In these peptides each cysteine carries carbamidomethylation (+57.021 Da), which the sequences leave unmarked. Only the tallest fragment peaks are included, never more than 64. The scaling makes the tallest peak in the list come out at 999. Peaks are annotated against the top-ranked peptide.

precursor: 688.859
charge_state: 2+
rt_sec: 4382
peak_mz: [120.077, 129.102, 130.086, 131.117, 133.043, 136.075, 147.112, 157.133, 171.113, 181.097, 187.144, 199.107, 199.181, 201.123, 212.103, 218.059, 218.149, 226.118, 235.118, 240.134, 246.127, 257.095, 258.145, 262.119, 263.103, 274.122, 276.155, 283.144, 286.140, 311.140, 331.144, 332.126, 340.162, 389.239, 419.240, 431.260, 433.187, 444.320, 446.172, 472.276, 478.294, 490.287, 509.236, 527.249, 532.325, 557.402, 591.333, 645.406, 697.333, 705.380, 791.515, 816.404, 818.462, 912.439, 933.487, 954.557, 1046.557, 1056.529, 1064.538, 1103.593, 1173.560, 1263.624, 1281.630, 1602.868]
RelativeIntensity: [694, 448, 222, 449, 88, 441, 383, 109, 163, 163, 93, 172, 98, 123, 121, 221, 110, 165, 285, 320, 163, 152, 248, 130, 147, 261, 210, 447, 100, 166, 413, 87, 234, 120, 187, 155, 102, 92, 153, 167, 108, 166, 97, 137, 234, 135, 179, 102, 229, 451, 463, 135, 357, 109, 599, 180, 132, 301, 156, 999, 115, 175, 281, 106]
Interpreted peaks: 147.112 [y1+] | 276.155 [y2+] | 389.239 [y3+] | 490.287 [y4+] | 591.333 [y5+] | 705.380 [y6+] | 818.462 [y7+] | 933.487 [y8+] | 1103.593 [y10+] | 1263.624 [y11+] | 274.122 [b2+] | 331.144 [b3+] | 129.102 [y1-H2O+] | 130.086 [y1-NH3+] | 258.145 [y2-H2O+] | 472.276 [y4-H2O+] | 246.127 [a2+] | 286.140 [GLD internal] | 446.172 [CGLD internal] | 133.043 [immonium C(cam)]
Peptide candidates:
* LCGLDINTTIEK (very strong)
Calculated mass: 1375.7017 Da

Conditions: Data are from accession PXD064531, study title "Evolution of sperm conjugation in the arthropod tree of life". Conditions of this sample: organism: Cuerna striata; material: spermatostyles (pooled from several males); extract: SDS-PAGE gel slice, in-gel tryptic digest; fraction: gel slice 2. Protease for the digest: trypsin. Instrument of acquisition: Orbitrap Fusion Lumos.